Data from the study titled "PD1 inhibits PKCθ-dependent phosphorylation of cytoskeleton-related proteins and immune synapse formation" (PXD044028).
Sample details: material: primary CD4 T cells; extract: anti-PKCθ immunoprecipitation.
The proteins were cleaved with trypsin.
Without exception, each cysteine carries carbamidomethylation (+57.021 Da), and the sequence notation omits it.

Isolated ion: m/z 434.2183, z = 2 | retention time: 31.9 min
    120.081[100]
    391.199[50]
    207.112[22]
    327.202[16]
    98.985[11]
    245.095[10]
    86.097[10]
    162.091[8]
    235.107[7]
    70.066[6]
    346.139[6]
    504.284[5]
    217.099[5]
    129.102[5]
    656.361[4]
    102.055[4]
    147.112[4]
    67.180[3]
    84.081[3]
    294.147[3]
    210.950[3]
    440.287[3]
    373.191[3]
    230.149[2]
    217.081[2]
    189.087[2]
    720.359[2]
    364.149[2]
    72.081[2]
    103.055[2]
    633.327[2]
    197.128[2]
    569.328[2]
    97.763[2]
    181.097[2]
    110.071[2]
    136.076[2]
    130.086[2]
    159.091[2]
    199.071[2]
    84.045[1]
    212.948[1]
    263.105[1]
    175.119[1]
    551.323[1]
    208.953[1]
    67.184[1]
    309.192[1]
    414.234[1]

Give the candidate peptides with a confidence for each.
1) FSEIPM(+15.99)K 99%

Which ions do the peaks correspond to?
ion	m/z
y1	147.112
y2	294.147
y3	391.199
y4	504.284
y5	633.327
y6	720.359
b2	235.107
b3	364.149
y1-H2O	129.102
y1-NH3	130.086
y2-CH4SO	230.149
y3-CH4SO	327.202
y3-H2O	373.191
y4-CH4SO	440.287
y5-CH4SO	569.328
y6-CH4SO	656.361
b2-H2O	217.099
b3-H2O	346.139
a2	207.112
int SE-CO	189.087
int SE-H2O	199.071
int SE	217.081
int PM(+15.99)	245.095
imm. P	70.066
imm. E-H2O	84.045
imm. K-NH3	84.081
imm. L/I	86.097
imm. E	102.055
imm. F	120.081